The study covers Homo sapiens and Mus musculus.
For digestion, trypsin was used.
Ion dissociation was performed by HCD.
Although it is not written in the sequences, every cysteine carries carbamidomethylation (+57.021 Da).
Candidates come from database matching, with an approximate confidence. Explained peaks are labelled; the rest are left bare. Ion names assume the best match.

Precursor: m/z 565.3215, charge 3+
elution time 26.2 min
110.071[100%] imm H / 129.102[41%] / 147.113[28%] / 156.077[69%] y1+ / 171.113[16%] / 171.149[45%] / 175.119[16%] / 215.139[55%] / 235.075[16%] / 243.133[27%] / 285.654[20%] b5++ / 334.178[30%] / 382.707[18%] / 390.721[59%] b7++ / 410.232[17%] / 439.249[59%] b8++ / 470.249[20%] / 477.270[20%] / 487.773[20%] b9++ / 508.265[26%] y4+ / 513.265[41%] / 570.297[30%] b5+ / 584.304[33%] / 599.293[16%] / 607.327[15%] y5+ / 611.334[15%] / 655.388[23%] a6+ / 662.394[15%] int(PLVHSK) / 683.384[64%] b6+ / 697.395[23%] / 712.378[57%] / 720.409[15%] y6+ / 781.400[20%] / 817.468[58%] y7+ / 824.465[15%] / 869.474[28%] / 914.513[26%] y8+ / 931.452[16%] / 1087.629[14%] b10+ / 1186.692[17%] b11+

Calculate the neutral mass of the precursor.
(m/z − 1.00728) × 3 = 1692.943 Da.

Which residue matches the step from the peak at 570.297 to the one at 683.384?
The gap is 113.087, which matches leucine or isoleucine (L/I), residue mass 113.084.

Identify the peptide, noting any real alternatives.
{"GQDIRIPPPLVHSKH": "99%"}

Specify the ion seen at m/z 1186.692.
m/z 1186.692 is due to b11+, that is, the first 11 residues (GQDIRIPPPLV), charge 1+.

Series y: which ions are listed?
y1, y4, y5, y6, y7 and y8.